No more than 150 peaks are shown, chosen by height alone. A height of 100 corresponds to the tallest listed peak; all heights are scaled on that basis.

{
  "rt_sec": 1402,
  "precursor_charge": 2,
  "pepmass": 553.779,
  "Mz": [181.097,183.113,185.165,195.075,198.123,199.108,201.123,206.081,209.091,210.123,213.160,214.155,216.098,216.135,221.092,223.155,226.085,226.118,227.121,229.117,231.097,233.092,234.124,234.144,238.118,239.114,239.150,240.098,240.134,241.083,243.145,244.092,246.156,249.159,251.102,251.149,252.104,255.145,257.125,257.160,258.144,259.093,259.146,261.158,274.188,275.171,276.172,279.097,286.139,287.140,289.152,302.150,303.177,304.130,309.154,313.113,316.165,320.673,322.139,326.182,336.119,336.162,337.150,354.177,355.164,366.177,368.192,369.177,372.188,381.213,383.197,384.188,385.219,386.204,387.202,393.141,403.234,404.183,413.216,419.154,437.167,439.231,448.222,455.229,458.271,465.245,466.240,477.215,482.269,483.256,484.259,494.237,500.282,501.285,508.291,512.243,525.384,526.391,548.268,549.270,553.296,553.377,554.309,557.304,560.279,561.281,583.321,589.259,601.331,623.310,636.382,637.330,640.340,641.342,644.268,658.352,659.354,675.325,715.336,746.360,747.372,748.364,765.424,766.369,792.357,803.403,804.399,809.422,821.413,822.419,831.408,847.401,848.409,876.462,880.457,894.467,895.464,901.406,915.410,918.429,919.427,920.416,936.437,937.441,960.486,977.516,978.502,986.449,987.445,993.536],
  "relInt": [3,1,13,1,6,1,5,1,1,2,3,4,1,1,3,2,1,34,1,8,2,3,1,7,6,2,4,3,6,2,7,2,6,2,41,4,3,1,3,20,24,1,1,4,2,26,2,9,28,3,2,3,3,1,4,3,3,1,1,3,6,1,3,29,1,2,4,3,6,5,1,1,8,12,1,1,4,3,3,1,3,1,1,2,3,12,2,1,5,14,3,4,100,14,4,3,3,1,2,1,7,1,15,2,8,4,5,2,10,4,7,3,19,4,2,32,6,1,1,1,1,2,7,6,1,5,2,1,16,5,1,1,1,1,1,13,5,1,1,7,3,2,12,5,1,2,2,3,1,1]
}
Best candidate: GLDYGTPQQK
Estimated confidence: near certain, 99%
Mods: none
Calculated mass: 1105.5404 Da
Explained intensity: 64%
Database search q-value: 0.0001
Source protein: TOG domain-containing protein (LMXM_18_0820, E9ARL9)
Fragment assignments: internal TP-H2O (181.097); internal PQ-CO (198.123); internal TP (199.108); internal LD-CO (201.123); internal YG (221.092); internal PQ (226.118); internal PQ 13C (227.121); internal LD (229.117); internal DY-CO (251.102); internal DY-CO 13C (252.104); internal QQ (257.125); y2-H2O (257.160); a3 (258.144); a3 13C (259.146); y2 (275.171); y2 13C (276.172); internal DY (279.097); b3 (286.139); b3 13C (287.140); internal YGT-H2O (304.130); y6-H2O++ (320.673); internal YGT (322.139); internal DYG (336.119); internal PQQ (354.177); internal GTPQ (384.188); y3-H2O (385.219); y3-NH3 (386.204); y3 (403.234); internal DYGT (437.167); y4-H2O (482.269); y4-NH3 (483.256); y4-NH3 13C (484.259); y4 (500.282); y4 13C (501.285); y5-H2O (583.321); b6-H2O (589.259); y5 (601.331); y6-H2O (640.340); y6-H2O 13C (641.342); y6 (658.352); y6 13C (659.354); y7-H2O (803.403); y7 (821.413); y7 13C (822.419); y8-H2O (918.429); y8-H2O 13C (919.427); y8 (936.437); y8 13C (937.441)
Likely interfering peptide: LVEEGIYRK (2+), giving b2 (213.160); y5 (636.382); y6 (765.424); y7 (894.467); y8 (993.536)

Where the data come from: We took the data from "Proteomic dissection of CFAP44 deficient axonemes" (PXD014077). Sample origin: Leishmania mexicana MHOM/GT/2001/U1103. Recorded for this sample: strain: MHOM/GT/2001/U1103 Cas9 T7; material: flagellar skeletons (axonemes) of promastigotes; genotype: parental (Cas9 T7); extract: detergent- and salt-insoluble flagellar skeleton fraction. Protease used: trypsin. Acquisition: HCD on Q Exactive.